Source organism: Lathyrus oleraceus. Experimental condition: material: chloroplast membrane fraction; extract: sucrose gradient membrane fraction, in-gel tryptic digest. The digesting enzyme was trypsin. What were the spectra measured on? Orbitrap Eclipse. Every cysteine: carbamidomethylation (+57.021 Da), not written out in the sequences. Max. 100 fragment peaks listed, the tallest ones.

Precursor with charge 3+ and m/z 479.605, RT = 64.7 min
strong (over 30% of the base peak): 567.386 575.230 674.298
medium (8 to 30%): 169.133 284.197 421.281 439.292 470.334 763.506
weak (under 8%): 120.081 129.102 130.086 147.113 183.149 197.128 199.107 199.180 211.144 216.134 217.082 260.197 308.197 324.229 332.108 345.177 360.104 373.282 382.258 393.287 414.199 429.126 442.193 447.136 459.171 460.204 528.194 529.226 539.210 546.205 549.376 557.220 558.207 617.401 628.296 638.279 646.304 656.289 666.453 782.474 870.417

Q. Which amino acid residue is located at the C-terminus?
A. Lysine (K).

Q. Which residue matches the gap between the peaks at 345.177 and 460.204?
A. The peaks are 115.027 apart, matching aspartate (D) with residue mass 115.027.

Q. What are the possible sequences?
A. KSEDDVPVPPLLK, probability 99%

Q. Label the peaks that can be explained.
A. 129.102 y_1-H2O; 130.086 y_1-NH3; 147.113 y_1; 169.133 int. VP-CO; 183.149 int. PL-CO; 197.128 int. VP; 199.107 b_2-NH3; 211.144 int. PL; 216.134 b_2; 217.082 int. SE; 260.197 y_2; 284.197 y_5++; 308.197 int. PPL; 324.229 int. PLL; 332.108 int. SED; 345.177 b_3; 360.104 int. EDD; 373.282 y_3; 382.258 y_7++; 421.281 int. PPLL; 442.193 b_4-H2O; 447.136 int. SEDD; 459.171 int. EDDV; 460.204 b_4; 470.334 y_4; 557.220 b_5-H2O; 558.207 b_5-NH3; 567.386 y_5; 575.230 b_5; 617.401 int. PVPPLL; 646.304 a_6; 656.289 b_6-H2O; 666.453 y_6; 674.298 b_6; 763.506 y_7; 870.417 b_8

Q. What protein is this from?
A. Protein RETICULATA, chloroplastic (KIW84_034296, A0A9D4Y2F9, Pisum sativum), residues 366 to 378.